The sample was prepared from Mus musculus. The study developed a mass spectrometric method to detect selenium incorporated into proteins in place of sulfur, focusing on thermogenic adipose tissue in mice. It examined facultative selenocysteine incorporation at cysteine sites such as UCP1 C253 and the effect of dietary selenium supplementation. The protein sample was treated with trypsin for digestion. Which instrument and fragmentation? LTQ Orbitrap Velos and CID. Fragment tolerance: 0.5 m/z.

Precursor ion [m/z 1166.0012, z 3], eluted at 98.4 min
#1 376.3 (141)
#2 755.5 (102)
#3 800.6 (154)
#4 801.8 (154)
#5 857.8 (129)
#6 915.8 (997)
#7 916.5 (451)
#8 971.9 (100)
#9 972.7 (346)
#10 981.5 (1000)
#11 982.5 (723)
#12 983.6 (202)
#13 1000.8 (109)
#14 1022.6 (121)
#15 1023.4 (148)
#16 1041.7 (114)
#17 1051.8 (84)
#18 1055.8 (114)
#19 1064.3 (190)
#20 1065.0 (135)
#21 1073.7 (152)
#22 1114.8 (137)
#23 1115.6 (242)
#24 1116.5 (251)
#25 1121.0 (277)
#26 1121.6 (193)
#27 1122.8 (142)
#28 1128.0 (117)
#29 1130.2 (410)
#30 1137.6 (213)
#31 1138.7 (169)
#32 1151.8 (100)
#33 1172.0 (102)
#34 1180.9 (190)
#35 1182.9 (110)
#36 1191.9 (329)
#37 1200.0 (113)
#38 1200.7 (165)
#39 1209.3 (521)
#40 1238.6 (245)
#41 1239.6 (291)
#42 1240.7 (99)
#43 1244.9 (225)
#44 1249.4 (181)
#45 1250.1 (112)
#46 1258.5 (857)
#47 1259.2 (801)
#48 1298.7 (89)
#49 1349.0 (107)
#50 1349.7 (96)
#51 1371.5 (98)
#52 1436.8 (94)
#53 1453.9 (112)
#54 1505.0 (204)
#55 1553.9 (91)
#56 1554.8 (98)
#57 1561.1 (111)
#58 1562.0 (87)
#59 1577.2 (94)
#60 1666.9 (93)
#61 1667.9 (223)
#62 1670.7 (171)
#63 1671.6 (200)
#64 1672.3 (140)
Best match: [TMT6plex]-DTQLITVDEK[TMT6plex]LDITTLTGVPEEHIK[TMT6plex] - 99%
PTMs: a TMT 6/10/11-plex tag on the N-terminus, a TMT 6/10/11-plex tag on K10 and a TMT 6/10/11-plex tag on K25 | Chemical formula: C147[13C]12H266N33[15N]3O50 | Mass error: +3.6 ppm | Matched intensity: 42% | Bonds covered: 10 of 24 | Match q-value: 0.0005 | Protein match: NADH dehydrogenase [ubiquinone] iron-sulfur protein 4, mitochondrial (Ndufs4, Q9CXZ1) | Organism: Mus musculus | Stretches of unproven order: D1-I5, T6-D8, E9-D12, T15-L16, G18-V19, P20-E21, E22-I24
Marked peaks:
| m/z | ion |
|---|---|
| 981.5 | y6 |
| 915.8 | b12++ |
| 1258.5 | b19++ |
| 982.5 | y6 M+1 |
| 1239.6 | y18-H2O++ |
| 1238.6 | y9 |
| 1115.6 | b8 |
| 1137.6 | y8 |
| 1064.3 | b15-H2O++ |
| 1138.7 | y8 M+1 |
| 376.3 | y1 |
| 1022.6 | b14++ |
| 1561.1 | b24++ |
| 1349.0 | y20++ |
| 755.5 | y4 |
| 971.9 | b13++ |
| 1371.5 | b21++ |
| 1554.8 | y12 M+1 |
| 1666.9 | y13 |
| 1553.9 | y12 |